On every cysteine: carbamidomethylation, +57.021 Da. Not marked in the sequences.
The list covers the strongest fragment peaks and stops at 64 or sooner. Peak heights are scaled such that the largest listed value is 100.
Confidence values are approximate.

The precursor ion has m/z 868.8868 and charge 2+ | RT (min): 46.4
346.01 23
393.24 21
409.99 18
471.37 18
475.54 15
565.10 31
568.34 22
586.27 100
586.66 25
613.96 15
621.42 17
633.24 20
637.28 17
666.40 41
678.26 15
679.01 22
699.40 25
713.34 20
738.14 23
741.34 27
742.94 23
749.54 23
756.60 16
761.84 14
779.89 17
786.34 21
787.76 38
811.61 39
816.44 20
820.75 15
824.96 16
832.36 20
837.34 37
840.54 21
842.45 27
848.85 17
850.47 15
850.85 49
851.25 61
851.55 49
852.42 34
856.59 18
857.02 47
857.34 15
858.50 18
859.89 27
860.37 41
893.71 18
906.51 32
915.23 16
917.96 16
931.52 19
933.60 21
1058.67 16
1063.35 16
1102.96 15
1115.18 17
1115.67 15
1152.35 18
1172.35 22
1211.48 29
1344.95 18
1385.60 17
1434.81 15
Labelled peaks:
m/z 393.24: b4
m/z 565.10: b6
m/z 568.34: y6-H2O
m/z 586.27: y6
m/z 679.01: b8
m/z 699.40: y7
m/z 738.14: a9
m/z 786.34: y8
m/z 787.76: y19 2+
m/z 859.89: parent-H2O 2+
m/z 1058.67: y12
m/z 1115.67: y13
m/z 1172.35: y14
Possible peptides:
#1 YGGDGDGGSGGASLPSSAPK 90%
Modified residues: none | Precursor error: -3.4 ppm | Taxon: Prymnesium parvum | Residues whose order the peaks leave open: G2-D4, G5-D6, S9-A12, P15-K20

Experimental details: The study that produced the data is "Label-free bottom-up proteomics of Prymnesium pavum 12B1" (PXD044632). Sample species: Prymnesium parvum. Sample details: strain: 12B1; material: lyophilized cell pellet; extract: tryptic peptides (urea/SDS lysate). Digestion: trypsin. Acquisition: CID on Orbitrap Fusion. MS2 resolution: low (0.5 m/z tolerance).